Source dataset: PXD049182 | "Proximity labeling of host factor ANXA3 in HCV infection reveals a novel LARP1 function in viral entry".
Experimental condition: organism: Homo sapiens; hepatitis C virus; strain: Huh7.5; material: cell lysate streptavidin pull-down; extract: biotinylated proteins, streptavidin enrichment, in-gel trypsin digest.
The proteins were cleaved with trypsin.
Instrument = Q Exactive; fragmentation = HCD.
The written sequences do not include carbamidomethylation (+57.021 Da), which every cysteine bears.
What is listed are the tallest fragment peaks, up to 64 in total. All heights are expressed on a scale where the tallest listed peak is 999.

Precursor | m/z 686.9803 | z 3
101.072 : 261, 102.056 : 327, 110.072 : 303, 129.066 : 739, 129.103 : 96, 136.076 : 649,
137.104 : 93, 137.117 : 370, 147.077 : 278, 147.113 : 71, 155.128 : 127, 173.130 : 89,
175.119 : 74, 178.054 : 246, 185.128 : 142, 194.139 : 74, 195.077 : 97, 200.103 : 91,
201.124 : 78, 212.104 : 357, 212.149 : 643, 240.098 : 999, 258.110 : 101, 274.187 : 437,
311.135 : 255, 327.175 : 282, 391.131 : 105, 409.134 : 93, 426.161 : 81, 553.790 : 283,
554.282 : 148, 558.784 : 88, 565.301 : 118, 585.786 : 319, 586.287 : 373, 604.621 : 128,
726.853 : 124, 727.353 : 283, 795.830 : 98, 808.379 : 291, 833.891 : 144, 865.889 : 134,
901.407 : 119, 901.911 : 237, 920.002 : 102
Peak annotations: 155.13 (y1 +K(+8.01)), 212.15 (y2 +G), 327.18 (y3 +D), 553.79 (y9++), 726.85 (y12++ +CVS), 808.38 (y13++ +Y), 865.89 (y14++ +D), 901.41 (y15++ +A), 258.11 (b2 +EQ), 137.12 (y1-H2O), 194.14 (y2-H2O), 240.10 (b2-H2O), 311.14 (b3-H2O), 426.16 (b4-H2O), 102.06 (a1), 200.10 (int(QA)), 101.07 (Q immonium), 110.07 (H immonium), 136.08 (Y immonium), 901.91 (y15++ 13C)
Matches:
1. EQADYCVSHM(+15.99)K(+8.01)PYVDGK(+8.01), probability 99%
Modifications: oxidation on M10, a heavy SILAC label on K11 and a heavy SILAC label on K17; Molecular formula: C75[13C]12H131N19[15N]4O30S2; Calculated monoisotopic mass: 2057.9158 Da; Cleavages seen: 8 of 16; Stretches of unproven order: E1-Q2, C6-S8, H9-V14